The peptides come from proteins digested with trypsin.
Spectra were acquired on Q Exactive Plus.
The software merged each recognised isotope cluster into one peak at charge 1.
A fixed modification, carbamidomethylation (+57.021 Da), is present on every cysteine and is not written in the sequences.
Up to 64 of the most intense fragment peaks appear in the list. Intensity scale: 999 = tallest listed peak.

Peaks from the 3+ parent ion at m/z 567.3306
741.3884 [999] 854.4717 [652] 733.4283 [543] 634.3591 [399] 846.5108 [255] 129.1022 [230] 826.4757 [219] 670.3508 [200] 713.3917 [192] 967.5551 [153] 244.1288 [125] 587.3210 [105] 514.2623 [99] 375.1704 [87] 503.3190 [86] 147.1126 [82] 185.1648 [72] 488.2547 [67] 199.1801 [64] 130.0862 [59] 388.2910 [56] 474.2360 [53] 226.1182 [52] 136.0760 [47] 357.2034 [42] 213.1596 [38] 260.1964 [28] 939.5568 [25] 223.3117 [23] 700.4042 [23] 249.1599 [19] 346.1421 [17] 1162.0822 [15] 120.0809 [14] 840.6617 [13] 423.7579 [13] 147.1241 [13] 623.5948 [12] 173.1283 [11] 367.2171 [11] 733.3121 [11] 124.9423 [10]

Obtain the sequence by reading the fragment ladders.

Precursor neutral mass is 1698.970 Da (m/z 567.3306, charge state 3+).

The y series goes from the C-terminus, and its starting value is water plus a proton (19.018):
y1 147.1126: +128.0948 = K
y2 260.1964: +113.0838 = L/I
y3 388.2910: +128.0946 = K
y4 503.3190: +115.0280 = D
y5 634.3591: +131.0401 = M
y6 733.4283: +99.0692 = V
y7 846.5108: +113.0825 = L/I
Step from the final y ion to the whole peptide (MH+): 853.47 = an unresolved gap

b ladder as read from the N-terminus, with a proton (1.007) as the base:
b 514.2623: +513.2550 = an unresolved gap
b 670.3508: +156.0885 = a gap that may be R, or G + V (this step gives no order)
b 741.3884: +71.0376 = A
b 854.4717: +113.0833 = L/I
b 967.5551: +113.0834 = L/I

Reading, N- to C-terminus: {513.2550}{156.0885}ALLVMDKLK (unresolved stretches are given as masses). Read L as L or I.

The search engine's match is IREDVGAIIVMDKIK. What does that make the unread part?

The gap of 513.2550 is IRED, calculated 513.255.
The gap of 156.0885 is VG, calculated 156.090.
The whole peptide comes to 1698.970 Da, against 1698.970 measured.

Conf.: firm
Peak identities: 147.1126 (y1 +K) | 260.1964 (y2 +I) | 388.2910 (y3 +K) | 503.3190 (y4 +D) | 634.3591 (y5 +M) | 733.4283 (y6 +V) | 367.2171 (y6^2) | 846.5108 (y7 +I) | 423.7579 (y7^2) | 514.2623 (b4) | 670.3508 (b6 +VG) | 741.3884 (b7 +A) | 854.4717 (b8 +I) | 967.5551 (b9 +I) | 129.1022 (y1-H2O) | 130.0862 (y1-NH3) | 713.3917 (a7) | 826.4757 (a8) | 939.5568 (a9) | 185.1648 (IV-CO internal) | 213.1596 (IV internal) | 244.1288 (DK internal) | 346.1421 (VMD internal) | 375.1704 (MDK internal) | 474.2360 (VMDK internal) | 488.2547 (MDKI internal)